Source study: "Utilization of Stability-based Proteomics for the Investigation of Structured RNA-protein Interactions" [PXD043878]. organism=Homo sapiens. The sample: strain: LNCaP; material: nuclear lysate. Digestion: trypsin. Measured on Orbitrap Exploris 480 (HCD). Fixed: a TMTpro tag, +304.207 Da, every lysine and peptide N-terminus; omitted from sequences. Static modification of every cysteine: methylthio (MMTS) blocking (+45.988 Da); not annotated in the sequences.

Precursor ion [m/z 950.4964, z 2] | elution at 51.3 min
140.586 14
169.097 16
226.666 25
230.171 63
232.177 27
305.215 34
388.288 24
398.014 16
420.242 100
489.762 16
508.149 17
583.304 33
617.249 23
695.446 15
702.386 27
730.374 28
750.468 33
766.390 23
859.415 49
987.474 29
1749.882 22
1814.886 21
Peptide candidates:
- DYFEQYGKIE, almost certain, 99%
Elemental formula: C76[13C]14H132N14[15N]4O26
Precursor mass error: -6.8 ppm
Bonds covered: 6 of 9
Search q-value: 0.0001
Specificity: one end was not made by the enzyme
Stretches of unproven order: G7-E10
Peaks accounted for:
- whole tag, 305.215
- b1, 420.242
- b2, 583.304
- b3, 730.374
- y4, 750.468
- b4, 859.415
- b5, 987.474